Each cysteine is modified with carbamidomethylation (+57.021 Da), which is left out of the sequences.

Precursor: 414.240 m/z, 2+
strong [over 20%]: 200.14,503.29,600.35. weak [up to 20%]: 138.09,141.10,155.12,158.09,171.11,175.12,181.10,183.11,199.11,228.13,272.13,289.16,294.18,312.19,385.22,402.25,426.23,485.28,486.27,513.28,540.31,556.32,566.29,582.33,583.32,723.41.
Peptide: NIPTLNR [90%] or NLPTINR [10%]
The I/L forms fit the peaks equally well.
Theoretical neutral mass: 826.4661 Da
Backbone bonds with an ion: 5 of 6
Precursor neutral mass: 826.465 Da
Identified fragments under the best match:
m/z 175.12: y1
m/z 289.16: y2
m/z 402.25: y3
m/z 503.29: y4
m/z 600.35: y5
m/z 228.13: b2
m/z 426.23: b4
m/z 158.09: y1-NH3
m/z 272.13: y2-NH3
m/z 385.22: y3-NH3
m/z 485.28: y4-H2O
m/z 486.27: y4-NH3
m/z 582.33: y5-H2O
m/z 583.32: y5-NH3
m/z 200.14: a2
m/z 171.11: internal PT-CO
m/z 181.10: internal PT-H2O
m/z 199.11: internal PT
m/z 294.18: internal IPT-H2O
m/z 312.19: internal IPT

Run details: Sample conditions: material: cells. Proteins were subjected to digestion with trypsin. The mass spectrometer used for acquisition was Orbitrap Fusion Lumos.